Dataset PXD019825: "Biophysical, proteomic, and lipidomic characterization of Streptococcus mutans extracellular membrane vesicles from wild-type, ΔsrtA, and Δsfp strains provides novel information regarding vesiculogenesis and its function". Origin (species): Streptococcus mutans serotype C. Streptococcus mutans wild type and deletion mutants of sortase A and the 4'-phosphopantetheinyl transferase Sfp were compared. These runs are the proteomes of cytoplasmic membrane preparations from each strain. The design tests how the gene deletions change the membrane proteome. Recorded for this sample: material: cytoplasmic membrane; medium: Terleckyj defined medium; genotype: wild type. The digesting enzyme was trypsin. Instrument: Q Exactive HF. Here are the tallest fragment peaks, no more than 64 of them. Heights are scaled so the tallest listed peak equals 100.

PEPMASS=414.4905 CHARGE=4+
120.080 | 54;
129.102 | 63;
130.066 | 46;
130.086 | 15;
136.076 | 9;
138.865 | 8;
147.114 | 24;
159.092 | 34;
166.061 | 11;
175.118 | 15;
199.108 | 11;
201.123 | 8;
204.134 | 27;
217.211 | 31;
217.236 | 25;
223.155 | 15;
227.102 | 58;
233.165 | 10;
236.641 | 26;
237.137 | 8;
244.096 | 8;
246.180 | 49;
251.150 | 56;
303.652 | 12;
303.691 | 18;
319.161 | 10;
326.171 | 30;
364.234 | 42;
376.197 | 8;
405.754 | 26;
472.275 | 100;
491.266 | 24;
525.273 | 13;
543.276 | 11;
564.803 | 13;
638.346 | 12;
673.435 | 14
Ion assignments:
y1-18: 129.102
y1-17: 130.086
y1: 147.114
immonium W: 159.092
y2: 204.134
a2: 223.155
b2: 251.150
y3: 319.161
b3: 364.234
b7^2: 405.754
b6: 673.435
Suggested sequence: LHLPIVHIIWNDGK [firm]
PTMs: none | Matched intensity: 34% | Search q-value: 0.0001 | Protein match: Acetolactate synthase AlsS (alsS, A0AAX1K318) | Position in protein: 461-474 | Species: Streptococcus mutans | Neutral mass: 1653.933 Da